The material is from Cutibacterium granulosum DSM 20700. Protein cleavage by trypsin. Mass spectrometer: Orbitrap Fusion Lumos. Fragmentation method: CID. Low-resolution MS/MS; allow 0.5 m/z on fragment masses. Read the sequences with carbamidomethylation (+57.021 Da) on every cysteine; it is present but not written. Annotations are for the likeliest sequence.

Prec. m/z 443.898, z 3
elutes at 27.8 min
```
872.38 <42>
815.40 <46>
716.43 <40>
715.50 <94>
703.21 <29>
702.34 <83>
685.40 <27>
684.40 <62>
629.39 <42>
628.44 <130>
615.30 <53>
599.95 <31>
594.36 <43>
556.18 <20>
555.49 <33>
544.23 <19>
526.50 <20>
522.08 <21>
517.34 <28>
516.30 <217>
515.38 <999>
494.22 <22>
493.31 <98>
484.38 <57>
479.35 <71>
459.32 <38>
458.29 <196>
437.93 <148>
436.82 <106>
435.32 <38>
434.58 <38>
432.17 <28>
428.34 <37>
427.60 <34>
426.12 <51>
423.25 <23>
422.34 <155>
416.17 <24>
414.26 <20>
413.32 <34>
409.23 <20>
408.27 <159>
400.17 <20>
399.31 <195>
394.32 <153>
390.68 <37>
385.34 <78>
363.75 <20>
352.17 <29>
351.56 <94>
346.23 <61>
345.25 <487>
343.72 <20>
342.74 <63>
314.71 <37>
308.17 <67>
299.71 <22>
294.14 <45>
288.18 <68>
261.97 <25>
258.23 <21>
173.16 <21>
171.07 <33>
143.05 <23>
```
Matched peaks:
y2 288.18
y3 345.25
y5 515.38
y6 628.44
y6^2 314.71
y7 715.50
y11^2 599.95
b3 416.17
b4 544.23
b5 615.30
b5^2 308.17
b6 702.34
b7 815.40
b7^2 408.27
b8 872.38
b8^2 436.82
b9^2 493.31
b7-18^2 399.31
y10^3 or b6^2 351.56
parent-18^3 437.93
y5 isotope 516.30
y6 isotope 629.39
b6 isotope 703.21
y7 isotope 716.43
Proposed sequence: MM(+15.99)HQASIGLGIR, 0.85 or M(+15.99)MHQASIGLGIR, 0.10
Too few site-determining ions to place the modification firmly.
Elemental formula: C55H96N18O16S2; Share of listed intensity explained: 65%; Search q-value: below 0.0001; Species: Cutibacterium granulosum; Measured neutral mass: 1328.672 Da; Residues whose order the peaks leave open: M2-H3, I11-R12